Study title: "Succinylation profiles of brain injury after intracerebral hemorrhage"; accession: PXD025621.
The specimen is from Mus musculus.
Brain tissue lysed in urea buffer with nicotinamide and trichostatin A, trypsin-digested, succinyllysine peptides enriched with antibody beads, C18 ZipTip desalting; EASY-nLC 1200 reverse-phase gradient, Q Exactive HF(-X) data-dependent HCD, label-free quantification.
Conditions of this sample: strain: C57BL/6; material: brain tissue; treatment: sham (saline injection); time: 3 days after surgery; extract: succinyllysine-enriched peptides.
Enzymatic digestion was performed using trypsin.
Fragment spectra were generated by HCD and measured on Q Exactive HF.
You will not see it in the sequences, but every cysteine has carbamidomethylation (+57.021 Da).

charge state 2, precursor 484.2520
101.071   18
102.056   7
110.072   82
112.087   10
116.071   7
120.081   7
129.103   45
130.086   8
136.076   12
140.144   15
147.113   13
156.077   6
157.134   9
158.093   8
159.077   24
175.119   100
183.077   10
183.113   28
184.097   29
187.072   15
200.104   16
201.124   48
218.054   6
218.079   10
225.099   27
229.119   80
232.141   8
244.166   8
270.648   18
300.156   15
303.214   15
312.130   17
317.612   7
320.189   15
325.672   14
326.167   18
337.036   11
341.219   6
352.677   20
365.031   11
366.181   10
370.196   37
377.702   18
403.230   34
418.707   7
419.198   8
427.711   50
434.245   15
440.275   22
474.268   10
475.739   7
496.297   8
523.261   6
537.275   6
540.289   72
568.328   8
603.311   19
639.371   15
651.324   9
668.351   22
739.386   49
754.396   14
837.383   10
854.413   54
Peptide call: IDAQHK(+100.02)R
How sure: 99%
Other possibilities: none close
Mass error: +1.2 ppm; Matched intensity: 61%; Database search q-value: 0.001; Protein match: Propionyl-CoA carboxylase beta chain, mitochondrial (Pccb, Q99MN9); Organism: Mus musculus; Precursor neutral mass: 966.489 Da
Fragment assignments: 175.119 = y1, 403.230 = y2, 540.289 = y3, 668.351 = y4, 739.386 = y5, 370.196 = y5 2+, 854.413 = y6, 427.711 = y6 2+, 229.119 = b2, 300.156 = b3, 158.093 = y1-NH3, 523.261 = y3-NH3, 651.324 = y4-NH3, 326.167 = y4-NH3 2+, 837.383 = y6-NH3, 418.707 = y6-H2O 2+, 419.198 = y6-NH3 2+, 201.124 = a2, 475.739 = precursor-NH3 2+, 159.077 = int. DA-CO, 187.072 = int. DA, 200.104 = int. AQ, 366.181 = int. HK(+100.02), 101.071 = immonium Q, 110.072 = immonium H, 112.087 = immonium R-NH3